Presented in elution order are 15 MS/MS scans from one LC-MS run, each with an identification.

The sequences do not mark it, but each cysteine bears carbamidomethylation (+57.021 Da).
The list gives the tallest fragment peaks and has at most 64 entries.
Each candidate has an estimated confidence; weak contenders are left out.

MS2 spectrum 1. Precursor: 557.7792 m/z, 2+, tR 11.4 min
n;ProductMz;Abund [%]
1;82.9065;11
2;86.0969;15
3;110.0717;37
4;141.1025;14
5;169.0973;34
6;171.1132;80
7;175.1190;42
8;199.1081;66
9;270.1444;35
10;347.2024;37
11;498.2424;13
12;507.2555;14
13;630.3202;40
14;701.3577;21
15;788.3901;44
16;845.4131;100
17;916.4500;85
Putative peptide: TPAGSAAPDATR [0.99]
Matched peaks:
internal PA-CO: 141.10
internal PA: 169.10
a2: 171.11
y1: 175.12
b2: 199.11
b3: 270.14
y3: 347.20
y11 2+: 507.26
y6: 630.32
y7: 701.36
y8: 788.39
y9: 845.41
y10: 916.45

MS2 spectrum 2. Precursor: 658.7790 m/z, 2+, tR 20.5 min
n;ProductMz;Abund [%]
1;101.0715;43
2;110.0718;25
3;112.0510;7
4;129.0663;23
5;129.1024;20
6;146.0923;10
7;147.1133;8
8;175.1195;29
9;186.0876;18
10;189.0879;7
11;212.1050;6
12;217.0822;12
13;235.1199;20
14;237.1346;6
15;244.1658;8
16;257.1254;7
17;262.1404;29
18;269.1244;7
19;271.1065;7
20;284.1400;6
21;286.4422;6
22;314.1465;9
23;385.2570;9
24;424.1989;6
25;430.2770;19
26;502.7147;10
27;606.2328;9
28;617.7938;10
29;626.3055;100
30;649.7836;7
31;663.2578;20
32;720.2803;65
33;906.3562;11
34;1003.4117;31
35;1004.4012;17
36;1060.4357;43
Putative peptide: AGQGPWGGGGDDDK [0.99]
Matched peaks:
a2: 101.07
b2: 129.07
y1-H2O: 129.10
y1: 147.11
internal GQ: 186.09
b3: 257.13
y2: 262.14
internal PW: 284.14
b4: 314.15
y6: 606.23
y7: 663.26
y8: 720.28
y9: 906.36
y10: 1003.41
y11: 1060.44

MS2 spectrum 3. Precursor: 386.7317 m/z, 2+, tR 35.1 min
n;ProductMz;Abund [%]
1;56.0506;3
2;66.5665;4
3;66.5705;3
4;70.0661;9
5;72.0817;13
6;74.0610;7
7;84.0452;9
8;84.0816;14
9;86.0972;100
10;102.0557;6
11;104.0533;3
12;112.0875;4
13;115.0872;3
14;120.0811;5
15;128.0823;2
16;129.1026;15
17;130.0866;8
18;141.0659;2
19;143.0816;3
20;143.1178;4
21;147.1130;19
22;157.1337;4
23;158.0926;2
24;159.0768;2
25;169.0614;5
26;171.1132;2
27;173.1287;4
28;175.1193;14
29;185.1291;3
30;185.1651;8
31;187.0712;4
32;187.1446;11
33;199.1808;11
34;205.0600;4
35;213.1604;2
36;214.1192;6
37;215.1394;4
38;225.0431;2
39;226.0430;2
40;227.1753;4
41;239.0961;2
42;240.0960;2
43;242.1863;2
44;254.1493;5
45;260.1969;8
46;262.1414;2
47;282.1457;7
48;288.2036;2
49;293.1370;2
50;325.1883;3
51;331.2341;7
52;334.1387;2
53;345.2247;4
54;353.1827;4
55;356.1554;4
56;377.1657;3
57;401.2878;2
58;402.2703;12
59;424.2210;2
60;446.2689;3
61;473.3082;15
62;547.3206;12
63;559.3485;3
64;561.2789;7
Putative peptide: EGLAAALK [0.99]
Matched peaks:
Imm-E-H2O: 84.05
Imm-K-NH3: 84.08
Imm-L/I: 86.10
a1: 102.06
internal AA-CO: 115.09
y1-H2O: 129.10
y1-NH3: 130.09
internal AA: 143.08
internal GL-CO: 143.12
y1: 147.11
internal LA-CO: 157.13
a2: 159.08
b2-H2O: 169.06
internal GL: 171.11
internal LA: 185.13
b2: 187.07
internal AAA: 214.12
y2-H2O: 242.19
y2: 260.20
b3-H2O: 282.15
y3: 331.23
b4-H2O: 353.18
y4: 402.27
b5-H2O: 424.22
y5: 473.31

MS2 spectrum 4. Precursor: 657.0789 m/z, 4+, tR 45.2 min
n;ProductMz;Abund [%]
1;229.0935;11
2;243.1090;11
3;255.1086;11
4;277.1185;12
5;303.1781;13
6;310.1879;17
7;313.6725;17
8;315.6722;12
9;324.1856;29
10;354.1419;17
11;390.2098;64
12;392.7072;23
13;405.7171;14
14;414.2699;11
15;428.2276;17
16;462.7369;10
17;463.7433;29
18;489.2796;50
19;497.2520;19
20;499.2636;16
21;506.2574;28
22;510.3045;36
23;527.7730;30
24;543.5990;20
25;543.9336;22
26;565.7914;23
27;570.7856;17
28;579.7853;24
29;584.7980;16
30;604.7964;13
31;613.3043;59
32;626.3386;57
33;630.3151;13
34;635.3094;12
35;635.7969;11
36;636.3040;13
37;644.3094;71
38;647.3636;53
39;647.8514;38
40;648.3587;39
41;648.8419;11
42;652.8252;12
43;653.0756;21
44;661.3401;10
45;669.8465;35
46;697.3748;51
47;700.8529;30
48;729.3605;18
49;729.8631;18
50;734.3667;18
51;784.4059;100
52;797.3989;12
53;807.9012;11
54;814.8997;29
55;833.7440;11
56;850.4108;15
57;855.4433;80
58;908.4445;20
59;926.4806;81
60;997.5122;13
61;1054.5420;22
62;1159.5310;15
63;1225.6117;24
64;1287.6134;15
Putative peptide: KGGPGLHYGGSFELGNGAAASAHVSQR [0.99]
Matched peaks:
internal GNG: 229.09
internal NGA: 243.11
internal FE: 277.12
y2: 303.18
y5 2+: 313.67
b7-NH3 2+: 315.67
b7 2+: 324.19
y3: 390.21
y7 2+: 392.71
b8 2+: 405.72
y8 2+: 428.23
b10 2+: 462.74
y9 2+: 463.74
y4: 489.28
b11-H2O 2+: 497.25
y10 2+: 499.26
b11 2+: 506.26
b6: 510.30
y11 2+: 527.77
b17 3+: 543.60
b17 3+ isotope: 543.93
b12-H2O 2+: 570.79
b12 2+: 579.79
y12 2+: 584.80
y13-NH3 2+: 604.80
y13 2+: 613.30
y5: 626.34
b13-H2O 2+: 635.31
b13-NH3 2+: 635.80
b13-NH3 2+ isotope: 636.30
b13 2+: 644.31
b7: 647.36
precursor-NH3 4+: 652.83
precursor-NH3 4+ isotope: 653.08
y14-NH3 2+: 661.34
y14 2+: 669.85
y6: 697.37
b14 2+: 700.85
b15 2+: 729.36
b15 2+ isotope: 729.86
y15 2+: 734.37
y7: 784.41
y16 2+: 807.90
b17 2+: 814.90
b18 2+: 850.41
y8: 855.44
y19 2+: 908.44
y9: 926.48
y10: 997.51
y11: 1054.54
y13: 1225.61
b13: 1287.61

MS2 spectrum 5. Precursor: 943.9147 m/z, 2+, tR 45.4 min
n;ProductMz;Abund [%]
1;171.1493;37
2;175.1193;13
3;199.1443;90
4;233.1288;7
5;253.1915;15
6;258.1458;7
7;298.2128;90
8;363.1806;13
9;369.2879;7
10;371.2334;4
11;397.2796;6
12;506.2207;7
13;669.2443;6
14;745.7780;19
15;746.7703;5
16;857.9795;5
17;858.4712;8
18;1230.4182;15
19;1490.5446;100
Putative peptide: VVVVPYTNCGECSSCR [0.90]
Matched peaks:
a2: 171.15
y1: 175.12
b2: 199.14
b3: 298.21
a4: 369.29
b4: 397.28
y5: 669.24
y12 2+: 745.78
y12: 1490.54

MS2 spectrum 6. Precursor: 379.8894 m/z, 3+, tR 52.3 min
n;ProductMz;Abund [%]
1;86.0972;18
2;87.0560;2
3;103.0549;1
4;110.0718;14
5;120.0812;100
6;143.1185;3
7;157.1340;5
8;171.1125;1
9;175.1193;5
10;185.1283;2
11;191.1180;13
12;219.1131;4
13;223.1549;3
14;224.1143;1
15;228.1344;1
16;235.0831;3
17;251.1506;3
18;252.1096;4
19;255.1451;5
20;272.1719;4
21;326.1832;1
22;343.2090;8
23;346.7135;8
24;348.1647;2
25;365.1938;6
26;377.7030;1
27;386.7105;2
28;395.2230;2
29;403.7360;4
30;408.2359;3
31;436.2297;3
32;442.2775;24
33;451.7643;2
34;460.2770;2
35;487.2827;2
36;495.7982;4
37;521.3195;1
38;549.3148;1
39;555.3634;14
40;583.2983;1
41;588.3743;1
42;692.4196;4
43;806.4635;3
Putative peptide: FALNHIVAPR [0.99]
Matched peaks:
Imm-L/I: 86.10
Imm-N: 87.06
Imm-H: 110.07
Imm-F: 120.08
internal VA-CO: 143.12
internal AL-CO: 157.13
internal VA: 171.11
y1: 175.12
internal AL: 185.13
a2: 191.12
b2: 219.11
internal HI-CO: 223.15
internal NH-CO: 224.11
internal LN: 228.13
internal HI: 251.15
internal NH: 252.11
y2-NH3: 255.15
y2: 272.17
y3-NH3: 326.18
y3: 343.21
y6 2+: 346.71
internal LNH: 365.19
y7-NH3 2+: 395.22
y7 2+: 403.74
internal ALNH: 436.23
y4: 442.28
y8-NH3 2+: 451.76
y8 2+: 460.28
y9-NH3 2+: 487.28
y9 2+: 495.80
y5: 555.36
b5: 583.30
y6: 692.42
y7: 806.46

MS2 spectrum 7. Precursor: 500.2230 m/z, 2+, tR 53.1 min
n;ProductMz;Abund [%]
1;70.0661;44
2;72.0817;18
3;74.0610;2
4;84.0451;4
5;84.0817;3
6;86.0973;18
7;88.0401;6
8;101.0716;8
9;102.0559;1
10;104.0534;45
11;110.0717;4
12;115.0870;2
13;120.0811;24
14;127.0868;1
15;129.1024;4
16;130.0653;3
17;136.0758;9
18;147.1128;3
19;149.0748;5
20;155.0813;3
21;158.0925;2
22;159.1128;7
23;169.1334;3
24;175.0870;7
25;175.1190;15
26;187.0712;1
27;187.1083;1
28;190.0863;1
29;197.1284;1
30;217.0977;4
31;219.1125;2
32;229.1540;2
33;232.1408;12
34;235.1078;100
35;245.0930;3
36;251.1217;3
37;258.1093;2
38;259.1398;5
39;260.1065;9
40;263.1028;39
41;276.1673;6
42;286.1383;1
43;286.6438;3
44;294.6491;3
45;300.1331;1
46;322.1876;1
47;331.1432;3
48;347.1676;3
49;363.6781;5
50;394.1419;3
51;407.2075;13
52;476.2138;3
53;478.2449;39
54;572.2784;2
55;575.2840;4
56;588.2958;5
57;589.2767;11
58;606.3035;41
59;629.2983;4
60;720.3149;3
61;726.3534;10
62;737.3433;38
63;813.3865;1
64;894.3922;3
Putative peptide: DFMQAMTR [0.99]
Matched peaks:
Imm-T: 74.06
Imm-Q-NH3: 84.05
a1: 88.04
Imm-Q: 101.07
Imm-M: 104.05
Imm-F: 120.08
y1-NH3: 158.09
y1: 175.12
a2: 235.11
b2-H2O: 245.09
y2-NH3: 259.14
internal MQ: 260.11
b2: 263.10
y2: 276.17
y5-H2O 2+: 294.65
internal MQA: 331.14
b3: 394.14
y3: 407.21
y4: 478.24
y5-H2O: 588.30
y5-NH3: 589.28
y5: 606.30
y6-NH3: 720.31
y6: 737.34

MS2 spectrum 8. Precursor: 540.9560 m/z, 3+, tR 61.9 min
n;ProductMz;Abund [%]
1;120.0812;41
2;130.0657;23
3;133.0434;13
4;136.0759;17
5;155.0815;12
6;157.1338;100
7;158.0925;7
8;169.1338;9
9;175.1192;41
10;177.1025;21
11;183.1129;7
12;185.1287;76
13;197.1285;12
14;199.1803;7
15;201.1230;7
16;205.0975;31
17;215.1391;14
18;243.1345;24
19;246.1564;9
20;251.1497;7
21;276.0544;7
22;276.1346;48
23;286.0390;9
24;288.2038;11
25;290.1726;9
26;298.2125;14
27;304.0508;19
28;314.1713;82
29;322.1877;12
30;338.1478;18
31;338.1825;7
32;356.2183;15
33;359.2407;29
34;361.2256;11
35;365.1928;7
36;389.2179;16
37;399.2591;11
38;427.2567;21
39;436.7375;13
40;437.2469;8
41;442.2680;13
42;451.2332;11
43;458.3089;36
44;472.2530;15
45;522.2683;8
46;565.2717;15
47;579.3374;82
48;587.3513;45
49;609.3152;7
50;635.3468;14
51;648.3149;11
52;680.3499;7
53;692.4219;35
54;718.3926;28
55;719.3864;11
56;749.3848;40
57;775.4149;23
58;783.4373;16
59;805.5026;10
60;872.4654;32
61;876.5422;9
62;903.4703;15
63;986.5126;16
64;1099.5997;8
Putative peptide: ALAEHLNPGMEVALR [0.99]
Matched peaks:
internal PG: 155.08
a2: 157.13
y1-NH3: 158.09
y1: 175.12
b2: 185.13
internal HL: 251.15
y2: 288.20
internal LAE: 314.17
internal AEH: 338.15
y3: 359.24
internal HLN: 365.19
y8 2+: 436.74
internal LAEH: 451.23
y4: 458.31
b5: 522.27
y5: 587.35
b6: 635.35
y6: 718.39
y7: 775.41
y8: 872.47
b9: 903.47
y9: 986.51
y10: 1099.60

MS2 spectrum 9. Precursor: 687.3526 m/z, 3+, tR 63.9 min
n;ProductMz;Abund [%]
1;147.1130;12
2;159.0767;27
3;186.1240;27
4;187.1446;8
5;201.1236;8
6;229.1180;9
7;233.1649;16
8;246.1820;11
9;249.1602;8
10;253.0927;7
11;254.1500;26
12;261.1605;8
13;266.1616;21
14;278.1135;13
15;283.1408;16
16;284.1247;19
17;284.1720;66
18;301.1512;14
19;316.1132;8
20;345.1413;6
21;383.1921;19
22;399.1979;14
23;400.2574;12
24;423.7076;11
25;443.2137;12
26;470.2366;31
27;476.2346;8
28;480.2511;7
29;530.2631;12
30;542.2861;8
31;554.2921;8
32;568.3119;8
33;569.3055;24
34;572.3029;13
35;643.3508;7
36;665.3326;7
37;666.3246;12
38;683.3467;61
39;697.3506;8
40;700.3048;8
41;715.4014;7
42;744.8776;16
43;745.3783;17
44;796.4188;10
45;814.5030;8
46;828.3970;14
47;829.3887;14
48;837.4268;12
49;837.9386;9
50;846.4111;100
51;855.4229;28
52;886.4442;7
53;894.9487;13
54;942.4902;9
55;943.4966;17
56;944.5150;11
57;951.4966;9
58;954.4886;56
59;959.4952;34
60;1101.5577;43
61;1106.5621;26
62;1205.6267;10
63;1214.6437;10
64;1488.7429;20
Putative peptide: GTLDGKPGEVFIYNVADHK [0.99]
Matched peaks:
y1: 147.11
b2: 159.08
internal GK: 186.12
internal LD-CO: 201.12
internal LD: 229.12
internal FI-CO: 233.16
internal DH: 253.09
b3-H2O: 254.15
internal FI: 261.16
y2-H2O: 266.16
internal YN: 278.11
internal PGE: 284.12
y2: 284.17
internal DGK: 301.15
internal PGEV: 383.19
y3: 399.20
y7 2+: 423.71
y4: 470.24
y8 2+: 480.25
internal PGEVF: 530.26
b6-H2O: 554.29
y5: 569.31
b6: 572.30
y6-H2O: 665.33
y6-NH3: 666.32
y6: 683.35
y13 2+: 744.88
y13 2+ isotope: 745.38
y7-H2O: 828.40
y7-NH3: 829.39
y7: 846.41
b9: 855.42
y16-NH3 2+: 886.44
y16 2+: 894.95
y17-H2O 2+: 942.49
y17 2+: 951.50
b10: 954.49
y8: 959.50
b11: 1101.56
y9: 1106.56
y10: 1205.63
b12: 1214.64
y13: 1488.74

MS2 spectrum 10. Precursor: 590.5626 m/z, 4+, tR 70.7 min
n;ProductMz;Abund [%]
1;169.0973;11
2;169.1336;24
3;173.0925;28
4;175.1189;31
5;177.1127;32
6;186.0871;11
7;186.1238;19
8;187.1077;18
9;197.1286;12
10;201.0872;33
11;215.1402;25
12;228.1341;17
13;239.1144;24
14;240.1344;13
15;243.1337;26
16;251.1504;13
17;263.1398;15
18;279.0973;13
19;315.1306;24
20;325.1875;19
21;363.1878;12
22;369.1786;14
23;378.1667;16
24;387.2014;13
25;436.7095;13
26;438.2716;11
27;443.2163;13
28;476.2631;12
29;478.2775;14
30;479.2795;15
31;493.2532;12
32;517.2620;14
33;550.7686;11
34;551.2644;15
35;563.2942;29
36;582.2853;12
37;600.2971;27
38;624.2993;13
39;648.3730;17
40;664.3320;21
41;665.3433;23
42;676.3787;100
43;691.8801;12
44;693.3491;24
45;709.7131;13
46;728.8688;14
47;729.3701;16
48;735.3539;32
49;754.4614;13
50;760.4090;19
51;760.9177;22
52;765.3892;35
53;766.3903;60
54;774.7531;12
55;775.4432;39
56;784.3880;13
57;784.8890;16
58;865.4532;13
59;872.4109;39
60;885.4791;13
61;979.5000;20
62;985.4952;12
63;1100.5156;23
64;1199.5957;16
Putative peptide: THPLGGLVQASVVDIHAEATSEK [0.99]
Matched peaks:
y3-H2O 2+: 173.09
internal LGG: 228.13
b2: 239.11
internal PLGG: 325.19
y3: 363.19
y8 2+: 436.71
internal PLGGL: 438.27
y9 2+: 493.25
y5-H2O: 517.26
y10 2+: 550.77
b6: 563.29
y11 2+: 600.30
b7: 676.38
y13 2+: 693.35
y14 2+: 728.87
y14 2+ isotope: 729.37
y7: 735.35
b8: 775.44
y15-NH3 2+: 784.39
y15-NH3 2+ isotope: 784.89
y8: 872.41
y9: 985.50
y10: 1100.52
y11: 1199.60

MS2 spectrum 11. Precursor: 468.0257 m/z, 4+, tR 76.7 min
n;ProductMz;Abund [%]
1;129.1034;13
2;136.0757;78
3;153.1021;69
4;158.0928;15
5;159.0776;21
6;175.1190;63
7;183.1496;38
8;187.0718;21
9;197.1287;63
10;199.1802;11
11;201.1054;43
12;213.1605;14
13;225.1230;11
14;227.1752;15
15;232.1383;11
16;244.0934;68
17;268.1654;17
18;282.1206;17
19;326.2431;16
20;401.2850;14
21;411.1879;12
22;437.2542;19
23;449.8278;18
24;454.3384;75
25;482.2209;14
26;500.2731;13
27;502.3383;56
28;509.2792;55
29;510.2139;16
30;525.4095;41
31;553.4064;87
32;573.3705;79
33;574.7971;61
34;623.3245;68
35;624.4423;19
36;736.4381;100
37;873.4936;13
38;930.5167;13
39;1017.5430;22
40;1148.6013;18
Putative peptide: KVLLVAPMSGHYATLLR [0.99]
Matched peaks:
Imm-Y: 136.08
y1-NH3: 158.09
y1: 175.12
internal LL-CO: 199.18
internal VL: 213.16
internal LL: 227.18
internal VAP: 268.17
internal SGH: 282.12
internal VLL: 326.24
y3: 401.29
y7 2+: 437.25
b4: 454.34
y9-H2O 2+: 500.27
y4: 502.34
y9 2+: 509.28
internal PMSGH: 510.21
a5: 525.41
b5: 553.41
y5: 573.37
y10 2+: 574.80
y11 2+: 623.32
b6: 624.44
y6: 736.44
y7: 873.49
y8: 930.52
y9: 1017.54
y10: 1148.60

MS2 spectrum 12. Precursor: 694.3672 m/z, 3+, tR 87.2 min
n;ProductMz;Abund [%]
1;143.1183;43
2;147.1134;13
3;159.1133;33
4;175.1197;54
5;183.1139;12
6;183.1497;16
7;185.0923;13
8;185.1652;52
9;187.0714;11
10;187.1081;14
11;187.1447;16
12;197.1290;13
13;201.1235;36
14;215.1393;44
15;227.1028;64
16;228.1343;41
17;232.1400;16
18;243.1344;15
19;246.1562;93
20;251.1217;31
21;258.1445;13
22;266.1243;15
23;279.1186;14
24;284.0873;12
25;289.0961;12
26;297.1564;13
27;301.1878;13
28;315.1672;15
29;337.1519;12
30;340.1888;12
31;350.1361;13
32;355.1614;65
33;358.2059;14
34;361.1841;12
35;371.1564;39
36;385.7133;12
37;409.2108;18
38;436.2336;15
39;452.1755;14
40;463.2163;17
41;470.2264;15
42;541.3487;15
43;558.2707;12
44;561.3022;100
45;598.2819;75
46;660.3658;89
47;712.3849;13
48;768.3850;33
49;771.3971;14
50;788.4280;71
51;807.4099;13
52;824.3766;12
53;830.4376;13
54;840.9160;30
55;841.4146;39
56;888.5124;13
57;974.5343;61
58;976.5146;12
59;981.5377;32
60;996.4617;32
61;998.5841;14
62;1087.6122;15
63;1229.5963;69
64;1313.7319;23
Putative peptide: GLPSGEVQPEISVQVSLDAR [0.90]
Matched peaks:
a2: 143.12
y1: 175.12
y2: 246.16
internal SVQ-H2O: 297.16
internal SVQ: 315.17
internal QPE-H2O: 337.15
internal PEI: 340.19
internal QPE: 355.16
y3: 361.18
internal PSGE: 371.16
y7-H2O 2+: 385.71
internal PSGEV: 470.23
y5: 561.30
internal PSGEVQ: 598.28
y6: 660.37
y13-H2O 2+: 712.38
b8: 768.39
y7-NH3: 771.40
y7: 788.43
y9: 974.53
y10: 1087.61

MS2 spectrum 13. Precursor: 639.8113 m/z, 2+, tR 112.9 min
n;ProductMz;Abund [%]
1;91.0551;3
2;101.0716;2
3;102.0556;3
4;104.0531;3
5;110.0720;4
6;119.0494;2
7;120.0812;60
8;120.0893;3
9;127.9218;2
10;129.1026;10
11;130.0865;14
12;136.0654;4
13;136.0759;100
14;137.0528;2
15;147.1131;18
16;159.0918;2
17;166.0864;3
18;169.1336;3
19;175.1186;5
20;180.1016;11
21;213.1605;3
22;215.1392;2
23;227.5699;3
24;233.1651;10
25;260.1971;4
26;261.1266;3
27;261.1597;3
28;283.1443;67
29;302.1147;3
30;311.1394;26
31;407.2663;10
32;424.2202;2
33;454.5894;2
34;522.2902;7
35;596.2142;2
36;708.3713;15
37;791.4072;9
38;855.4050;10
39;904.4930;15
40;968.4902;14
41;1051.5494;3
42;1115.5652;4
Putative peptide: YFLM[Oxidation]WDFIK [0.90]
Matched peaks:
Imm-M: 104.05
Imm-F: 120.08
y1-H2O: 129.10
y1-NH3: 130.09
Imm-Y: 136.08
y1: 147.11
Imm-W: 159.09
internal FL-CO: 233.17
y2: 260.20
internal LM[Oxidation]: 261.13
internal FL: 261.16
a2: 283.14
internal WD: 302.11
b2: 311.14
y3: 407.27
b3: 424.22
y4: 522.29
internal M[Oxidation]WDF: 596.21
y5: 708.37
y6-CH4SO: 791.41
y6: 855.41
y7-CH4SO: 904.49
y7: 968.49
y8: 1115.57

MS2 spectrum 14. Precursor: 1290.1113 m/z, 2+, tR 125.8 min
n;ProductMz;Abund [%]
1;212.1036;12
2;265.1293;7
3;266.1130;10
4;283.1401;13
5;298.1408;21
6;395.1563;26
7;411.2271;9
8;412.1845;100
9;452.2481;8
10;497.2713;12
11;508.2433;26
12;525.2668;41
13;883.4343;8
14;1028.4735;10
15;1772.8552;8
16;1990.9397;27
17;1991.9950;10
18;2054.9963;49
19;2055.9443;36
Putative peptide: NPAELPWGDIDVIM[Oxidation]ECTGIFASK [0.90]
Matched peaks:
b2: 212.10
b3-H2O: 265.13
b3-NH3: 266.11
b3: 283.14
internal PAE: 298.14
b4-NH3: 395.16
internal PAEL: 411.23
b4: 412.18
y4: 452.25
a5: 497.27
b5-NH3: 508.24
b5: 525.27
y8: 883.43

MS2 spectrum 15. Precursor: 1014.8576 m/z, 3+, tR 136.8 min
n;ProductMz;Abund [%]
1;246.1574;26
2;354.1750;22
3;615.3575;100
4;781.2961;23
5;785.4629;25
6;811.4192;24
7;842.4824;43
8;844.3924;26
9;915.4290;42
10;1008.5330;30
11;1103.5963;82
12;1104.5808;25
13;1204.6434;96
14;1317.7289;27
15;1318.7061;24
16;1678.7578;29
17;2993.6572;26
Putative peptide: VALADDGMAAIPQGAACLITGGFGGIGQAIAR [0.90]
Matched peaks:
y2: 246.16
internal PQGA: 354.18
y6: 615.36
y8: 785.46
y9: 842.48
b9: 844.39
b10: 915.43
y12: 1103.60
y13: 1204.64
y14: 1317.73

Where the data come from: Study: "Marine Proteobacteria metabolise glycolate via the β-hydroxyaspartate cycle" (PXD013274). The sample was prepared from Paracoccus denitrificans PD1222. Conditions of this sample: strain: PD1222; material: cells; time: mid-exponential phase; extract: SDS lysate, tryptic peptides (SP3). The proteins had been digested by trypsin. For these measurements the instrument was Q Exactive.